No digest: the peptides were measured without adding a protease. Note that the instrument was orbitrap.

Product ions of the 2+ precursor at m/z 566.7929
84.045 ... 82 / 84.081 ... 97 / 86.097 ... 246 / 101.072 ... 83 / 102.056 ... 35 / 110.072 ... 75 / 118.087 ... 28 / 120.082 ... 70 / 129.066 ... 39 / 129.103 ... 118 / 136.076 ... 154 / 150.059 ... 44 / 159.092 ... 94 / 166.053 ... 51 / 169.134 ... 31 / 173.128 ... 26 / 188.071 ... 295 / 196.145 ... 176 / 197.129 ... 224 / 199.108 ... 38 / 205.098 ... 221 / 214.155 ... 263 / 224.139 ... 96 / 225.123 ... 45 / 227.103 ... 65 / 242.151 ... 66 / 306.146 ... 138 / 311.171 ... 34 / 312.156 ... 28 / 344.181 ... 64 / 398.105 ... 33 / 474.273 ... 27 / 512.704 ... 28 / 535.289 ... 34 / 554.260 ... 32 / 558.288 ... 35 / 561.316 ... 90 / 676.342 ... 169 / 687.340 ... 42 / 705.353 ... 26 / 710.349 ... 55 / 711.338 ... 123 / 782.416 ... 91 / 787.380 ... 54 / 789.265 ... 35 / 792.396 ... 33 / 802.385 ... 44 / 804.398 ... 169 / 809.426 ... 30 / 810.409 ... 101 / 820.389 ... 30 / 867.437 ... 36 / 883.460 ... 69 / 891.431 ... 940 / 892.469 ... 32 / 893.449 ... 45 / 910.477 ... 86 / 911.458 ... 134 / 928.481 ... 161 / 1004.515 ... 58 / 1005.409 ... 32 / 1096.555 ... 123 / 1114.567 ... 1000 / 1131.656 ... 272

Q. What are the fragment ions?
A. 205.098 y(1)+ +W | 306.146 y(2)+ +T | 561.316 y(4)+ +RV | 676.342 y(5)+ +D | 804.398 y(6)+ +Q | 891.431 y(7)+ +S | 1004.515 y(8)+ +L | 242.151 b(2)+ +QL | 928.481 b(8)+ | 787.380 y(6)-NH3+ | 224.139 b(2)-H2O+ | 225.123 b(2)-NH3+ | 311.171 b(3)-H2O+ | 312.156 b(3)-NH3+ | 554.260 b(5)-H2O+ | 711.338 b(6)-NH3+ | 809.426 b(7)-H2O+ | 810.409 b(7)-NH3+ | 910.477 b(8)-H2O+ | 911.458 b(8)-NH3+ | 101.072 a(1)+ | 214.155 a(2)+ | 84.045 imm. Q-NH3 | 86.097 imm. L/I | 159.092 imm. W

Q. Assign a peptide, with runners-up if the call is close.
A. QLSQDRVTW
Confidence in the match: confident

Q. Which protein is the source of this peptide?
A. Nephrocystin-3 (NPHP3, Q7Z494), residues 855 to 863.

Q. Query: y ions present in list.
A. y1, y2, y4, y5, y6, y7 and y8.